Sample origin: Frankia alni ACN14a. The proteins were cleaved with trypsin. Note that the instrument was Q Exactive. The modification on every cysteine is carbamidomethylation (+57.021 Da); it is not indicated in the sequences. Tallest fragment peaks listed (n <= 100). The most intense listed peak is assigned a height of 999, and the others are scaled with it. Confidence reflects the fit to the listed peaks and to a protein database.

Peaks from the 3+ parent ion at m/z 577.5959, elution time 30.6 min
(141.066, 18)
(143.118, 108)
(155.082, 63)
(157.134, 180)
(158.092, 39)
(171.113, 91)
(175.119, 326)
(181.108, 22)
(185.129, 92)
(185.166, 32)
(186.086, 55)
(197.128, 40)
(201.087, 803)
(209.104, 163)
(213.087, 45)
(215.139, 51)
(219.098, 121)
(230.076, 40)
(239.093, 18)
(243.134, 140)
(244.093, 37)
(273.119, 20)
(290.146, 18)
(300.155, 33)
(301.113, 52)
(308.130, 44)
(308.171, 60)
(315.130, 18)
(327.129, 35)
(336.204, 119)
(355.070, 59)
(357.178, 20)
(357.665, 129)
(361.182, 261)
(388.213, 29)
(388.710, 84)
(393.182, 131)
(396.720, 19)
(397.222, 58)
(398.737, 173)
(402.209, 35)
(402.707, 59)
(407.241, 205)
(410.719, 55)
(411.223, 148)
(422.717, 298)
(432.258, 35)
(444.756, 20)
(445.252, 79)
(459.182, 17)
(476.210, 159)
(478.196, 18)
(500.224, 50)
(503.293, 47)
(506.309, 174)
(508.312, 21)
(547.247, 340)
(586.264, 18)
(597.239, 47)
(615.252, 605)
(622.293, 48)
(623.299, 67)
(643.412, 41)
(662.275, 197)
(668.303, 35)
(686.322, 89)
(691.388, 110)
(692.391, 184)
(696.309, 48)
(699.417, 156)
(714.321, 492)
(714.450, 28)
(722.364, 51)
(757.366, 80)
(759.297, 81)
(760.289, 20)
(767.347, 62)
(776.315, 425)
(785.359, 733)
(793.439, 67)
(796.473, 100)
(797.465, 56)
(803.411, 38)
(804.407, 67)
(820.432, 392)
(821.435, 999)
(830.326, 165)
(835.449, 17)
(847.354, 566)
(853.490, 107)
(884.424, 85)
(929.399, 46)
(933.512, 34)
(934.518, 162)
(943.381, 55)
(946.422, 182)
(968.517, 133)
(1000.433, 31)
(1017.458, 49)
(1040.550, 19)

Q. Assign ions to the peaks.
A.
* 175.119 = y1
* 290.146 = y2
* 361.182 = y3
* 476.210 = y4
* 547.247 = y5
* 662.275 = y6
* 776.315 = y7
* 847.354 = y8
* 946.422 = y9
* 1017.458 = y10
* 209.104 = b2
* 500.224 = b5
* 615.252 = b6
* 308.130 = b6^2+
* 714.321 = b7
* 357.665 = b7^2+
* 785.359 = b8
* 393.182 = b8^2+
* 884.424 = b9
* 158.092 = y1-NH3
* 273.119 = y2-NH3
* 459.182 = y4-NH3
* 759.297 = y7-NH3
* 830.326 = y8-NH3
* 929.399 = y9-NH3
* 1000.433 = y10-NH3
* 597.239 = b6-H2O
* 696.309 = b7-H2O
* 767.347 = b8-H2O
* 181.108 = a2
* 686.322 = a7
* 757.366 = a8
* 143.118 = int. VA-CO
* 171.113 = int. VA
* 186.086 = int. AN
* 230.076 = int. ND
* 301.113 = int. AND

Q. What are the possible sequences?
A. HAGSFDVAVANDADADR (near certain, 99%)

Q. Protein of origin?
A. Phosphoglucomutase (pgm, Q0RPE8), residues 301 to 317.

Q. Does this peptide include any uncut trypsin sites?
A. None present.

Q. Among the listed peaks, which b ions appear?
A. b2, b5, b6, b7, b8 and b9.

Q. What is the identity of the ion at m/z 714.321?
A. The peak at m/z 714.321 belongs to b7, i.e. the first 7 residues (HAGSFDV), charge 1+.